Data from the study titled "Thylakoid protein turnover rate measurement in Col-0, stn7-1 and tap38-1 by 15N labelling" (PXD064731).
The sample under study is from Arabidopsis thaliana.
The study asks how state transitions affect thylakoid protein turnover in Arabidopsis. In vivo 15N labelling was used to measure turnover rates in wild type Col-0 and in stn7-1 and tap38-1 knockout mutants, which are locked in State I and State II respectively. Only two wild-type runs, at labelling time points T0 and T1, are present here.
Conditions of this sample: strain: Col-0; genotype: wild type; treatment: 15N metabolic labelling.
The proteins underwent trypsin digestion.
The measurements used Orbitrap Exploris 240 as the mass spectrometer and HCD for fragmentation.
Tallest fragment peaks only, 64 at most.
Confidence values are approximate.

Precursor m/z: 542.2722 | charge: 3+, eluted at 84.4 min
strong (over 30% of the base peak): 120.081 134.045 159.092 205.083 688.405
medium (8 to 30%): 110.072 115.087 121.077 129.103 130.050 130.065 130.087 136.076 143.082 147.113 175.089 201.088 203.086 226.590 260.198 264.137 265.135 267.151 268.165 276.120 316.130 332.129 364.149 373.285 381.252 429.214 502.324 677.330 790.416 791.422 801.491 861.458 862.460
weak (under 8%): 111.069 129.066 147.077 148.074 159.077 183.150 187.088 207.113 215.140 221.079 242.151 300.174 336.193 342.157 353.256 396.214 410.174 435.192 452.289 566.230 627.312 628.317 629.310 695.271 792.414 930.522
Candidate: MAEYAEELWELLK
Confidence: very high
Elemental formula: C75H113N15O23S
Monoisotopic mass: 1623.7854 Da
Precursor mass error: +5.7 ppm
Cleavages seen: 10 of 12
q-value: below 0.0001
Order taken from the database: M1-A2, Y4-A5
Annotated peaks: 129.103: y1-H2O, 130.087: y1-NH3, 136.076: imm Y, 147.113: y1, 159.092: imm W, 175.089: a2, 203.086: b2, 260.198: y2, 332.129: b3, 336.193: y5-NH3²⁺, 364.149: int AEY, 373.285: y3, 429.214: int ELW, 435.192: int AEYA, 502.324: y4, 566.230: b5, 688.405: y5, 695.271: b6, 801.491: y6